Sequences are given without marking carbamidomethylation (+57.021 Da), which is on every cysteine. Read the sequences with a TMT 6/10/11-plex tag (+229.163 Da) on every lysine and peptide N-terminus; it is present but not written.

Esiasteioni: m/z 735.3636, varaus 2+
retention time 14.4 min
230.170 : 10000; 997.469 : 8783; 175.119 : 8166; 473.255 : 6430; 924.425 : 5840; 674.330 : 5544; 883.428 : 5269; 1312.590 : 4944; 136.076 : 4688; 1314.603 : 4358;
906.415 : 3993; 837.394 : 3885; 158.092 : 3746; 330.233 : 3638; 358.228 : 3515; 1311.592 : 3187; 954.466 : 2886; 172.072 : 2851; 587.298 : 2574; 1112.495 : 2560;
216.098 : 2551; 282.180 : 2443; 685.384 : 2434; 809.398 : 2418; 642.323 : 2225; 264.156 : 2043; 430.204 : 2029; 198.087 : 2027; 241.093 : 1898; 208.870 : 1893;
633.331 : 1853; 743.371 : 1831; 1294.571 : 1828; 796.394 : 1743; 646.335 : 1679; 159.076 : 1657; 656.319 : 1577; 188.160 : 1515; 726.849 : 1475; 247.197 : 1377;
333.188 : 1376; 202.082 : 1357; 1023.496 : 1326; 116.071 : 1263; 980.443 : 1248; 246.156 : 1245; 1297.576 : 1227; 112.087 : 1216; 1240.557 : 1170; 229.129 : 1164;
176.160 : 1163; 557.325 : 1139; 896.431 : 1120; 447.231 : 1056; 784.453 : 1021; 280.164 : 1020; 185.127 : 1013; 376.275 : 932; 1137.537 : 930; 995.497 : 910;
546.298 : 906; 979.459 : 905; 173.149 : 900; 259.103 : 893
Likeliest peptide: QDNSYSVNSAR (confidence 0.99)
Modifications: only the fixed ones; Elemental formula: C57[13C]4H97N18[15N]O23; Theoretical neutral mass: 1468.7109 Da; Bond coverage: 10 of 10; Taxon: Homo sapiens; Observed mass: 1468.713 Da
Fragment ions: 112.09 is R-17 immonium | 136.08 is Y immonium | 158.09 is y1-17 | 159.08 is int(SA) | 175.12 is y1 | 202.08 is int(NS) | 229.13 is y2-17 | 230.17 is cleaved tag | 246.16 is y2 | 330.23 is a1 | 333.19 is y3 | 358.23 is b1 | 430.20 is y4-17 | 447.23 is y4 | 473.26 is b2 | 546.30 is y5 | 587.30 is b3 | 633.33 is y6 | 646.34 is a4 | 656.32 is b4-18 | 674.33 is b4 | 726.85 is precursor-17^2 | 796.39 is y7 | 809.40 is a5 | 837.39 is b5 | 883.43 is y8 | 896.43 is a6 | 906.42 is b6-18 | 924.43 is b6 | 979.46 is y9-18 | 980.44 is y9-17 | 995.50 is a7 | 997.47 is y9 | 1023.50 is b7 | 1112.50 is y10 | 1137.54 is b8

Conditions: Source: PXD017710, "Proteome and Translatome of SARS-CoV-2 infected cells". The sample was sourced from Homo sapiens. Conditions of this sample: run type: fraction series; material: cells; fraction: 2. Digestion: trypsin. Precursors were fragmented using HCD; instrument: Q Exactive HF.